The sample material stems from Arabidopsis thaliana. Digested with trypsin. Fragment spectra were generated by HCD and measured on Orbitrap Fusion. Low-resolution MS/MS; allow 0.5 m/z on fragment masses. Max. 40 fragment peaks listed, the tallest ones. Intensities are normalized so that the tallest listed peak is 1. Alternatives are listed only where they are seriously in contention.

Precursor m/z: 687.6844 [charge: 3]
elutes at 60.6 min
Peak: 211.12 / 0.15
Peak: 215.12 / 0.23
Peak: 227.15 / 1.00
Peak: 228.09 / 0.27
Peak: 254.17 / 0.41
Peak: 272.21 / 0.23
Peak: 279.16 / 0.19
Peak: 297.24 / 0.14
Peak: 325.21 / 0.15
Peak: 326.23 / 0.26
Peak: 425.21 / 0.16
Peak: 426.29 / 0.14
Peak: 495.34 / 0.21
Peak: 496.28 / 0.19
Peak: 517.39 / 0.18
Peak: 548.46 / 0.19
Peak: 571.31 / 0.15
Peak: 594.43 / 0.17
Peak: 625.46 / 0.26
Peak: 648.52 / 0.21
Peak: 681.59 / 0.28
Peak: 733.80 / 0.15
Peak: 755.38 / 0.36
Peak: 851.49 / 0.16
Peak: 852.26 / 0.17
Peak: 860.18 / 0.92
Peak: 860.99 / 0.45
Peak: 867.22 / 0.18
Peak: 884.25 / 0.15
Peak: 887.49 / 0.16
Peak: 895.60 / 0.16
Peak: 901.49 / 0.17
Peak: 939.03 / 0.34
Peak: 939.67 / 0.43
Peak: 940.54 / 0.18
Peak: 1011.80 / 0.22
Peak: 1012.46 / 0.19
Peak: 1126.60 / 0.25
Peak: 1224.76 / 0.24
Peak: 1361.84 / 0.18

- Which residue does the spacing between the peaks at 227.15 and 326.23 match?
  The difference is 99.08, which corresponds to valine (V), residue mass 99.07.

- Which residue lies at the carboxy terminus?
  A (alanine).

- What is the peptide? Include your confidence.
  * ALSAPIFHVNGDDVEAVVHA (almost certain)

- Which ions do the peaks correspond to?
  y2	227.15
y3	326.23
y4	425.21
y6	625.46
y10	1011.80
y12	1224.76
y13	1361.84
y13 2+	681.59
y16 2+	860.18
y17 2+	895.60
y18 2+	939.03
b3	272.21
b3-H2O	254.17
b4-H2O	325.21

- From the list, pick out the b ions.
  b3.

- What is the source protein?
  2-oxoglutarate dehydrogenase, mitochondrial (At3g55410, F4IWV2), residues 455 to 474 (other genes whose proteins hold it: 2).

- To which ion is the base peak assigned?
  m/z 227.15 represents y2, namely the last 2 residues (HA), charge 1+.